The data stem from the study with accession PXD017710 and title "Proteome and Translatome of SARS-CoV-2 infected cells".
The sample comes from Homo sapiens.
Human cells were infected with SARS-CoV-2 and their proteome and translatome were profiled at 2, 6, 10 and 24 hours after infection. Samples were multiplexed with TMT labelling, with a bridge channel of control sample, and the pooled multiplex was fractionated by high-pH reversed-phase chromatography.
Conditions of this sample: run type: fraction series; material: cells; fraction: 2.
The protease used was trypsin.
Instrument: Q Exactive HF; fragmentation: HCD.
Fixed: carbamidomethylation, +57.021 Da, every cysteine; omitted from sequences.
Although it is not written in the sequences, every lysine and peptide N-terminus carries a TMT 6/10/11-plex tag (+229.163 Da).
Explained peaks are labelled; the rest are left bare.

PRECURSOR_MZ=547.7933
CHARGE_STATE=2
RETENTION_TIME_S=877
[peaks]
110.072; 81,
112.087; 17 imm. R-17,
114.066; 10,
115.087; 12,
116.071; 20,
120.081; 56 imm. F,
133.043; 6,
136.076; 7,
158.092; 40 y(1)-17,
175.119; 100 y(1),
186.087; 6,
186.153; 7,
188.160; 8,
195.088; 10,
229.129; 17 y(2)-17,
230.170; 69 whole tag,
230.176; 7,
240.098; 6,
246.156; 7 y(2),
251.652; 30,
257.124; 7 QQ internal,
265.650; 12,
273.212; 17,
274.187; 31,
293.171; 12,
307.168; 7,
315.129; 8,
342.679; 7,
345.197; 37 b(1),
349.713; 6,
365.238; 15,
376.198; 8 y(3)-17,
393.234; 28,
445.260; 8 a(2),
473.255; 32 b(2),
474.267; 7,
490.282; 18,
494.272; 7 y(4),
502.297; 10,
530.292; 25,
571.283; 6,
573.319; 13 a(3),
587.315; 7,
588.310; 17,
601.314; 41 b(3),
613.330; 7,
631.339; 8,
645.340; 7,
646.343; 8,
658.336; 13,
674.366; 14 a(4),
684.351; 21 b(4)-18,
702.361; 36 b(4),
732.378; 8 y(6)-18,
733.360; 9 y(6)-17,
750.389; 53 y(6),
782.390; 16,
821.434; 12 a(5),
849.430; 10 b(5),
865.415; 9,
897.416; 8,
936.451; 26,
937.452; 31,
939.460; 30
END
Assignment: DQQTFAR
Estimated confidence: 0.99
Next best: none
Mods: only the fixed ones
Monoisotopic mass: 1093.5719 Da
Precursor mass error: +0.1 ppm
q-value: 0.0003
Species: Homo sapiens
Measured neutral mass: 1093.572 Da